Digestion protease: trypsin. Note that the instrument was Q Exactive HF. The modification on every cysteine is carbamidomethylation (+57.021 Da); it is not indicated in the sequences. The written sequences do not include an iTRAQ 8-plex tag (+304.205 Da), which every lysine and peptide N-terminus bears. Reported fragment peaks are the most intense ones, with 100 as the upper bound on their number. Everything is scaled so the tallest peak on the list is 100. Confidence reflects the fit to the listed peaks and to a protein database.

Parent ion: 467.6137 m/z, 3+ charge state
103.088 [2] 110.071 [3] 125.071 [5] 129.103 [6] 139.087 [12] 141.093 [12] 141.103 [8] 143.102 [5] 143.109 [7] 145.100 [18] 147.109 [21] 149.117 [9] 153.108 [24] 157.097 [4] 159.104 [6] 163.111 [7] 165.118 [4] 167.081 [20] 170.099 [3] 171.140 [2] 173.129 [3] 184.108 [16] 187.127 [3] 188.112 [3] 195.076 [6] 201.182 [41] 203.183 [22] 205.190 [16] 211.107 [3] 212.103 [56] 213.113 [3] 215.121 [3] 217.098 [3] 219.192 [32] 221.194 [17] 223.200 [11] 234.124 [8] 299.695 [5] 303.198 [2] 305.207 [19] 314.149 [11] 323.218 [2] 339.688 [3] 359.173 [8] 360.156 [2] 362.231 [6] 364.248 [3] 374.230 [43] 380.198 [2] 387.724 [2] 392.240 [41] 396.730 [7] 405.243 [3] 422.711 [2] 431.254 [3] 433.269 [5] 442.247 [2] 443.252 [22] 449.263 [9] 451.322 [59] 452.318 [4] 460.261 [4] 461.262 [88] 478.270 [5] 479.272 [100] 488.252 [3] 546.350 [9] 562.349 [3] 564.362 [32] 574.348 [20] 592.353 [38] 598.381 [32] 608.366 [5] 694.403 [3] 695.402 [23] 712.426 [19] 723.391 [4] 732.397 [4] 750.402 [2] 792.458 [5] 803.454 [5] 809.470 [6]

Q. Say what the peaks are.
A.
| m/z | ion |
|---|---|
| 451.322 | y(1)+ |
| 598.381 | y(2)+ |
| 299.695 | y(2)++ |
| 712.426 | y(3)+ |
| 809.470 | y(4)+ |
| 405.243 | y(4)++ |
| 392.240 | b(1)+ |
| 479.272 | b(2)+ |
| 592.353 | b(3)+ |
| 803.454 | b(5)+ |
| 695.402 | y(3)-NH3+ |
| 792.458 | y(4)-NH3+ |
| 396.730 | y(4)-NH3++ |
| 461.262 | b(2)-H2O+ |
| 574.348 | b(3)-H2O+ |
| 364.248 | a(1)+ |
| 564.362 | a(3)+ |
| 184.108 | internal PN-CO |
| 212.103 | internal PN |

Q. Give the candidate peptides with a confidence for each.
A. SSLPNFK (prob. 0.99)

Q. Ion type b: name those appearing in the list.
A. b1, b2, b3 and b5.

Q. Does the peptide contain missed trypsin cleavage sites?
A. No site was missed.

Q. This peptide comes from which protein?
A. Sorting nexin (SNX6, A0A452F2R6), residues 54 to 60.